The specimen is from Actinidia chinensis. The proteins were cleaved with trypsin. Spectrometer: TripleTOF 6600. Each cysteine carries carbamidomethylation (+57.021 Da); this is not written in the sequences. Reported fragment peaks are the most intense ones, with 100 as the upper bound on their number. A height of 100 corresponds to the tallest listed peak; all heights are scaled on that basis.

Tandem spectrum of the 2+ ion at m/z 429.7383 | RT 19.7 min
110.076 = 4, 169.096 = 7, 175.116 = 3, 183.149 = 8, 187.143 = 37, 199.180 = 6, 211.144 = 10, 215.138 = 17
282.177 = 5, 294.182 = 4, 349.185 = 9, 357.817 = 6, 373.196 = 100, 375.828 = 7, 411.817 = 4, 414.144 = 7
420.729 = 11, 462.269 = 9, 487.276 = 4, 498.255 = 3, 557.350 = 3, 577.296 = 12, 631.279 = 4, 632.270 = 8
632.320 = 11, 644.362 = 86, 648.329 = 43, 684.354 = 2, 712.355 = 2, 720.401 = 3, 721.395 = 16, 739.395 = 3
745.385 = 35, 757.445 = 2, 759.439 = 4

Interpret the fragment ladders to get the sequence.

With m/z 429.7383 and charge 2+, the precursor has a neutral mass of 857.462 Da.

Starting from water plus a proton (19.018), the y series reads from the C-terminus:
y1 175.116: +156.098 = R
y3 349.185: +174.069 = a mass that would fit S + S
y4 462.269: +113.084 = L/I
y5 577.296: +115.027 = D
y6 648.329: +71.033 = A
y7 745.385: +97.056 = P
From the last y ion up to MH+: 113.08 = L/I

With a proton (1.007) as the starting point, the b ladder from the N-terminus reads:
b2 211.144: +210.137 = tentatively L/I + P, order unknown
b3 282.177: +71.033 = A
b(n) 684.354: +402.177 = residues left unassigned
Last b ion to MH+ minus water: 156.10 = R

What the steps support is LPADL<174.069>R; they leave the rest open. L = Leu or Ile.

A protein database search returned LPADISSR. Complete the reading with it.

174.069: SS, 174.064 by calculation
Total: 857.461 Da calculated, 857.462 Da from the precursor.

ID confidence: 99%
Annotated peaks: {"internal PA": 169.096, "y1": 175.116, "a2": 183.149, "b2": 211.144, "b3": 282.177, "y3": 349.185, "y7^2": 373.196, "precursor-H2O^2": 420.729, "y4": 462.269, "y5": 577.296, "y6": 648.329, "b7": 684.354, "y7": 745.385}